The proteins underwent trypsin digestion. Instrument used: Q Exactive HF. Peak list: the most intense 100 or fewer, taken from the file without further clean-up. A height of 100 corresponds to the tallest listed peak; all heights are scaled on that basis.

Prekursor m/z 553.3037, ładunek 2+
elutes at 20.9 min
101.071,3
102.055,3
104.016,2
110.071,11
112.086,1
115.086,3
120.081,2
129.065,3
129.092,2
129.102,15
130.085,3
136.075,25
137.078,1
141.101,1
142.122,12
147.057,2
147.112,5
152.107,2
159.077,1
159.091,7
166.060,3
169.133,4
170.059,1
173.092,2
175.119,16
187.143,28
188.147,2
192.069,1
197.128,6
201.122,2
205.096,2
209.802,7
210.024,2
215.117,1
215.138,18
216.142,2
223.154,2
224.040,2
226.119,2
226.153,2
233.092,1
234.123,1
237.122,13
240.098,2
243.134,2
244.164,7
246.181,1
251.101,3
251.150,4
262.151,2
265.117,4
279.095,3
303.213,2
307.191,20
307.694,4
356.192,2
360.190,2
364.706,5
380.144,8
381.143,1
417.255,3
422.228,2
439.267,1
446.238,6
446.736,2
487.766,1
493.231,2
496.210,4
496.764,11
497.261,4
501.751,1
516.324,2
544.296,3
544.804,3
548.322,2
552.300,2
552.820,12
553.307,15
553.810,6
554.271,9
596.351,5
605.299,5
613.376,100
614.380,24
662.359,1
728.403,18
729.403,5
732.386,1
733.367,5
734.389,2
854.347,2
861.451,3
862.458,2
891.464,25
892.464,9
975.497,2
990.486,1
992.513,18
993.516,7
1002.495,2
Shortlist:
- ITYDPVNKR [99%]
Modified residues: none; Calculated monoisotopic mass: 1104.5928 Da; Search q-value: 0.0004
Explained peaks:
112.09 → imm. R-NH3
136.08 → imm. Y
137.08 → imm. Y isotope
175.12 → y1
187.14 → a2
188.15 → a2 isotope
197.13 → b2-H2O
215.14 → b2
216.14 → b2 isotope
237.12 → int. TY-CO
251.10 → int. YD-CO
265.12 → int. TY
279.10 → int. YD
303.21 → y2
307.19 → y5^2+
307.69 → y5^2+ isotope
356.19 → y6-NH3^2+
360.19 → b3-H2O
364.71 → y6^2+
380.14 → int. TYD
381.14 → int. TYD isotope
417.26 → y3
439.27 → int. PVNK
446.24 → y7^2+
446.74 → y7^2+ isotope
493.23 → b4
496.76 → y8^2+
516.32 → y4
544.30 → prec-H2O^2+
596.35 → y5-NH3
613.38 → y5
614.38 → y5 isotope
728.40 → y6
729.40 → y6 isotope
891.46 → y7
892.46 → y7 isotope
992.51 → y8
993.52 → y8 isotope